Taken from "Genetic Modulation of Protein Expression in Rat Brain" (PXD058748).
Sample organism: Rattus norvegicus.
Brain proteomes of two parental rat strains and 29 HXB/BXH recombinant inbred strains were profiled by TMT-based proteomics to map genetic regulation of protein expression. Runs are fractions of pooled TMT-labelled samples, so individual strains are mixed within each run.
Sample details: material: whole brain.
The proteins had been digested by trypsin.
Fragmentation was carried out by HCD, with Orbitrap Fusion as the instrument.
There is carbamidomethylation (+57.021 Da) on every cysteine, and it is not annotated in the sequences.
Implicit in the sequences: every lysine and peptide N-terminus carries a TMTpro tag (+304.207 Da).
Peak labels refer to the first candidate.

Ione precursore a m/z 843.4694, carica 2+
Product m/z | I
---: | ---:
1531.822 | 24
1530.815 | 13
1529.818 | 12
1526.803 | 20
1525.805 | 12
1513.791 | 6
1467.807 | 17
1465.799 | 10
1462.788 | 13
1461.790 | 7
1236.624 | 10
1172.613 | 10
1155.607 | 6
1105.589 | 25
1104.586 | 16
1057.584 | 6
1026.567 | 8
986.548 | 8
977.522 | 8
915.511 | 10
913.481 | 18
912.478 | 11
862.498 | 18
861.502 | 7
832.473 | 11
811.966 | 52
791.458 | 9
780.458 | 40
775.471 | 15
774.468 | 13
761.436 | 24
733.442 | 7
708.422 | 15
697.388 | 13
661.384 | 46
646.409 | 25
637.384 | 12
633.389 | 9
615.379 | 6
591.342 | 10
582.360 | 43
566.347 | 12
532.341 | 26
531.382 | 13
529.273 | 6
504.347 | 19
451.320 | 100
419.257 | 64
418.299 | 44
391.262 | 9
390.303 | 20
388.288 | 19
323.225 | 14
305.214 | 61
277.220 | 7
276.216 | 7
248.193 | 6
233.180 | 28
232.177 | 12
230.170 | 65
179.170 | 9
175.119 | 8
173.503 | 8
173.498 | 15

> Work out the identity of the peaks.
{"305.214": "cleaved tag", "391.262": "a1", "419.257": "b1", "451.320": "y1", "504.347": "a2", "532.341": "b2", "582.360": "y2", "633.389": "a3", "661.384": "b3", "697.388": "y3", "774.468": "b4", "861.502": "b5", "912.478": "y5", "1104.586": "b7"}

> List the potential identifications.
NLELSQDMK
Est. probability: 99%

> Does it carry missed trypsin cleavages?
Zero missed sites.

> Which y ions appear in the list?
y1, y2, y3 and y5.

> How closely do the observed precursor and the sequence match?
The calculated m/z is 843.4730, so the error is -4.3 ppm.

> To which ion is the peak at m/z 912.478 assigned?
Peak at m/z 912.478, assigned y5: the last 5 residues (SQDMK), charge 1+.